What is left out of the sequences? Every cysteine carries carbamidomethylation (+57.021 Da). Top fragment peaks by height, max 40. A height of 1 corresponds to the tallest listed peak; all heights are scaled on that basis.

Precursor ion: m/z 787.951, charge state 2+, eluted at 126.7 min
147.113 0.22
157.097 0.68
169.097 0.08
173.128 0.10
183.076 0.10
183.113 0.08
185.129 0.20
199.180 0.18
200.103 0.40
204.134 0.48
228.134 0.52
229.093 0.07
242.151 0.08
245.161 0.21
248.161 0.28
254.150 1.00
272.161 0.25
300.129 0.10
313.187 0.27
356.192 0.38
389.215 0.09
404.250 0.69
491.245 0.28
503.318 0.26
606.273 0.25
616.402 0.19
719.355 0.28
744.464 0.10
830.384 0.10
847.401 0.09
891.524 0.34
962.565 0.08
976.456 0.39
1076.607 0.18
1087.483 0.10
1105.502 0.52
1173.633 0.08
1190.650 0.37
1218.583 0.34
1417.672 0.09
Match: ASLINNAFQLVSIGK
Reliability: firm
Alternatives: none close
Modifications: none
Matched intensity: 49%
Measured neutral mass: 1573.887 Da
Explained peaks: 147.113 is y(1)+; 204.134 is y(2)+; 404.250 is y(4)+; 503.318 is y(5)+; 616.402 is y(6)+; 744.464 is y(7)+; 891.524 is y(8)+; 962.565 is y(9)+; 1076.607 is y(10)+; 1190.650 is y(11)+; 272.161 is b(3)+; 1173.633 is y(11)-NH3+; 254.150 is b(3)-H2O+; 228.134 is internal-IN; 229.093 is internal-NN; 242.151 is internal-QL; 300.129 is internal-NNA; 389.215 is internal-FQL

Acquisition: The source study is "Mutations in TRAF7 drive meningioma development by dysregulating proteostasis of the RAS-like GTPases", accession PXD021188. Sample: Homo sapiens. Digestion enzyme: trypsin. The mass spectrometer was Q Exactive HF.